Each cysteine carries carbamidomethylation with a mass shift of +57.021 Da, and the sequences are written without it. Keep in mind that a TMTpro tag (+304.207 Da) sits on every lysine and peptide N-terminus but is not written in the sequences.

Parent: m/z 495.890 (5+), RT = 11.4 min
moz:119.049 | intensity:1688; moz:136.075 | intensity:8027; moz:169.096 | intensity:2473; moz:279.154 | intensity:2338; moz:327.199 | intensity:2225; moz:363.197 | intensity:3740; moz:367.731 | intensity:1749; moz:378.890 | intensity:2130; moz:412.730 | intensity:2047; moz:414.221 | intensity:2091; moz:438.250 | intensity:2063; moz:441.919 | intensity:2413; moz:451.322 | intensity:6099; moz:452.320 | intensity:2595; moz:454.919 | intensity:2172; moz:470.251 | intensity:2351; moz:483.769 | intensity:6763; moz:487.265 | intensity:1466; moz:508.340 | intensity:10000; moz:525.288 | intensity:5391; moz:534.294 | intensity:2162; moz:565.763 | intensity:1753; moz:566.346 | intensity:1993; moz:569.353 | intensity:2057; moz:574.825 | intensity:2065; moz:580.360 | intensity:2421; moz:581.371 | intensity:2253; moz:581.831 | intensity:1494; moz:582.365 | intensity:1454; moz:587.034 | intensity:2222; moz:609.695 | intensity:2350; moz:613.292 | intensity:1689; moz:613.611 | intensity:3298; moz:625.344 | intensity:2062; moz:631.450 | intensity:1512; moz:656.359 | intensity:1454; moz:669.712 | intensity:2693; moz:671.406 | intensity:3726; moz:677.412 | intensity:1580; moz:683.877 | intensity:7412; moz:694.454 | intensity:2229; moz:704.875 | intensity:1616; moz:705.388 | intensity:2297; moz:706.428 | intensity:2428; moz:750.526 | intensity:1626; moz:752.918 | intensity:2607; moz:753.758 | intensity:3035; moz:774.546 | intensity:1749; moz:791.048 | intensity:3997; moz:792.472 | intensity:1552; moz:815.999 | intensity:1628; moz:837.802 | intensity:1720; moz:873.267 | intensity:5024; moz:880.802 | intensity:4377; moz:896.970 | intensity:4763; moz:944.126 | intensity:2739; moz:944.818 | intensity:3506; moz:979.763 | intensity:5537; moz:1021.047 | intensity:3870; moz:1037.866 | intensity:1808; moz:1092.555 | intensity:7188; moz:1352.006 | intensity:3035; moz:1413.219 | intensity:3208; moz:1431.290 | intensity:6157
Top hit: DHPAVAATLNNLAVLYGK
How sure: secure
Modified residues: only the fixed ones
Formula: C100[13C]14H185N25[15N]4O31
Theoretical neutral mass: 2474.4142 Da
Fragment annotation: 451.322 [y1 +K]; 508.340 [y2 +G]; 671.406 [y3 +Y]; 279.154 [b2²⁺ +DH]; 363.197 [b4²⁺ +PA]; 412.730 [b5²⁺ +V]; 483.769 [b7²⁺ +AA]; 534.294 [b8²⁺ +T]; 704.875 [b11²⁺ +LNN]; 525.288 [b8-H2O²⁺]; 581.831 [b9-H2O²⁺]; 752.918 [b12-NH3²⁺]; 136.075 [immonium Y]

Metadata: Species: Homo sapiens. The sample: run type: fraction series; material: spinal cord tissue; extract: high-pH reversed-phase peptide fraction; fraction: 28. For digestion, trypsin was used. Instrument: Orbitrap Astral; fragmentation: HCD.